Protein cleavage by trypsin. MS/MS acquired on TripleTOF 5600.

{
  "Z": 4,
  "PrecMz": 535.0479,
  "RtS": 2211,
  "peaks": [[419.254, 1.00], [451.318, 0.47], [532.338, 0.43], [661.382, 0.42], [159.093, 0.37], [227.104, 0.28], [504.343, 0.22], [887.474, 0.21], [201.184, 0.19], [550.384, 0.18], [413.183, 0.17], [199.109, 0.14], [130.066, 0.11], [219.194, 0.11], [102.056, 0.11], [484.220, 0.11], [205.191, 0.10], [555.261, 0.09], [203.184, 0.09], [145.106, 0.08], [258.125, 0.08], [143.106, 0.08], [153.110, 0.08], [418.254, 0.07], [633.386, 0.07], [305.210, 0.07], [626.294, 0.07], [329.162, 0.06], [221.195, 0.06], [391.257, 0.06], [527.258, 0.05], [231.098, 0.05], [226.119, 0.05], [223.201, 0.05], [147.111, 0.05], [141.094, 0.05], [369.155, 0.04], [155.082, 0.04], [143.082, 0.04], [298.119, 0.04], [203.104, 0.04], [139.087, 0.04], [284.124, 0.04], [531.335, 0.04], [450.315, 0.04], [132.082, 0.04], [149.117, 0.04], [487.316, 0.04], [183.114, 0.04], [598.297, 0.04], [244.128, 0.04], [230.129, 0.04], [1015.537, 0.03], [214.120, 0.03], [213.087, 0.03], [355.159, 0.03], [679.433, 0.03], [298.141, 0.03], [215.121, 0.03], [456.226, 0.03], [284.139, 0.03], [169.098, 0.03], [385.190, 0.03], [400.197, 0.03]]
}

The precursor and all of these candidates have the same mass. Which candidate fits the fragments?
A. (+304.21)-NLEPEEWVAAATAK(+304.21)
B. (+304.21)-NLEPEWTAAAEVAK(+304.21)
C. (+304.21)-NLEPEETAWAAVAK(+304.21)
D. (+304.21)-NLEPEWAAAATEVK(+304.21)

D fits best. Matched b and y ions: 5 for A, 5 for B, 5 for C and 7 for D.

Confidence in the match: secure
Peak labels: y1 (451.318), y2 (550.384), y3 (679.433), b1 (419.254), b2 (532.338), b3 (661.382), b5 (887.474), a1 (391.257), a2 (504.343), a3 (633.386), int. AA (143.082), int. EP-CO (199.109), int. TE-CO (203.104), int. TE-H2O (213.087), int. AAT-H2O (226.119), int. EP (227.104), int. WA-CO (230.129), int. TE (231.098), int. AAT (244.128), int. WA (258.125), int. WAA (329.162), int. WAAA (400.197), int. PEW (413.183), int. PEWA (484.220), int. PEWAAA (626.294), imm(E) (102.056), imm(W) (159.093), whole tag (305.210)